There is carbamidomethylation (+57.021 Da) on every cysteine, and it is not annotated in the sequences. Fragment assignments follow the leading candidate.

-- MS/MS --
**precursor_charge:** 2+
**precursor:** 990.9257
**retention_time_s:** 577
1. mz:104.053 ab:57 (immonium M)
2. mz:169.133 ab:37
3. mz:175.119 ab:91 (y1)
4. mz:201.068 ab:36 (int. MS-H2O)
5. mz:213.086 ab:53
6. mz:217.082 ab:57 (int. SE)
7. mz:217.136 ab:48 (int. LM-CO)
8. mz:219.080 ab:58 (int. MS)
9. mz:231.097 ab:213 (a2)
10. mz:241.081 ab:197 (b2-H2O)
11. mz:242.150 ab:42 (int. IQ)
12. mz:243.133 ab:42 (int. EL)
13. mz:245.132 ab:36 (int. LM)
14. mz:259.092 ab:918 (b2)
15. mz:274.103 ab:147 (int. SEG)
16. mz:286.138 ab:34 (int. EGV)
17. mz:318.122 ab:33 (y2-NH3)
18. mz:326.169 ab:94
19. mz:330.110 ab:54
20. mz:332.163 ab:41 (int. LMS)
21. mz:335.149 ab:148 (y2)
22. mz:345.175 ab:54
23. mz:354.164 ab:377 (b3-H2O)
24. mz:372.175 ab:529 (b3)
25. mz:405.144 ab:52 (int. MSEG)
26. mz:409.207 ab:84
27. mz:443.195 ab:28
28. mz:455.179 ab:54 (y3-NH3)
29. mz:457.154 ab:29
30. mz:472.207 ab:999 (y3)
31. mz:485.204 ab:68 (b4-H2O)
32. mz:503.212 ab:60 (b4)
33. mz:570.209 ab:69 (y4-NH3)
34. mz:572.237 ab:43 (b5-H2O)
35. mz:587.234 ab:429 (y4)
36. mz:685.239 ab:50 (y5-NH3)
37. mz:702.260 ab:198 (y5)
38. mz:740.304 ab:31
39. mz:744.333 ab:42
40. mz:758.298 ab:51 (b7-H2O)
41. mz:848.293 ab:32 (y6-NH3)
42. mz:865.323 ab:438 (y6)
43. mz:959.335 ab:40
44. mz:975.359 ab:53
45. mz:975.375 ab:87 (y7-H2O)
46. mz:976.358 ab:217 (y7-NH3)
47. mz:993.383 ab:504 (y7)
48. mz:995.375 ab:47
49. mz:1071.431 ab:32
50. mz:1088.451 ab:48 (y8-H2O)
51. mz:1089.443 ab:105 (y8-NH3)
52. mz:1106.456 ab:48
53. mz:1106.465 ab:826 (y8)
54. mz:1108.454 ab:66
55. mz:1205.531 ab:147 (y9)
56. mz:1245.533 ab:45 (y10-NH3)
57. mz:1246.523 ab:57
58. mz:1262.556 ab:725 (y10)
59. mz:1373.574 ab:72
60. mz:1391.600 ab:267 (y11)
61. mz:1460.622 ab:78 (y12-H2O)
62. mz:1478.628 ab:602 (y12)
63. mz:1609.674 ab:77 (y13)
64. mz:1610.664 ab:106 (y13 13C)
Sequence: EELMSEGVIQYDDHCR
Estimated probability: 99%
Competing matches: -
Modified residues: only the fixed ones
Theoretical neutral mass: 1979.8353 Da
Explained intensity: 91%
Bond coverage: 14 of 15
Precursor neutral mass: 1979.837 Da
Stretches of unproven order: none

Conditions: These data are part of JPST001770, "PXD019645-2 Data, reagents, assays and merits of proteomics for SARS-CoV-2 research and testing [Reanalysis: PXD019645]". Proteins were digested with trypsin. Run on Orbitrap Fusion Lumos.